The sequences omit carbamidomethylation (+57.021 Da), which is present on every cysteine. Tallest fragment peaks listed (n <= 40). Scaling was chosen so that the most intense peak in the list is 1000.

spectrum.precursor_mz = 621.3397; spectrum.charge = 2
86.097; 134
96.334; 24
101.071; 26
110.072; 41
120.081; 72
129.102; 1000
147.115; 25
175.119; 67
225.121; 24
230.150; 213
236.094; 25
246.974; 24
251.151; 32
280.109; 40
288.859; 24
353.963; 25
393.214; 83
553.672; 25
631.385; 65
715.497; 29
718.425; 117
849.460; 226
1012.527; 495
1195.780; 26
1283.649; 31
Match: TKYMSPFIVR, 0.99
Modifications: none
Elemental formula: C58H92N14O14S
Theoretical neutral mass: 1240.6638 Da
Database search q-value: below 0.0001
Protein match: Small ribosomal subunit protein uS2 (rps2p, A0A060HFP8)
Position in protein: 58-67
Measured neutral mass: 1240.665 Da
Residues the ladder does not order: T1-K2, P6-V9
Fragment annotation: 86.097 = Imm-L/I | 120.081 = Imm-F | 175.119 = y1 | 230.150 = b2 | 393.214 = b3 | 631.385 = y5 | 718.425 = y6 | 849.460 = y7 | 1012.527 = y8

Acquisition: The sample comes from Nitrososphaera viennensis EN76. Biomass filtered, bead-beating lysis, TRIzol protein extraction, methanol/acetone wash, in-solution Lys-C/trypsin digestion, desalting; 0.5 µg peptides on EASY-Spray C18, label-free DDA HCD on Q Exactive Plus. Recorded for this sample: strain: EN76; material: cells; treatment: copper limitation (TETA chelator); time: 13 days; extract: TRIzol protein extract. Digestion enzyme: trypsin. Acquisition instrument: Q Exactive Plus. Note that fragments of known charge are reported as if singly charged.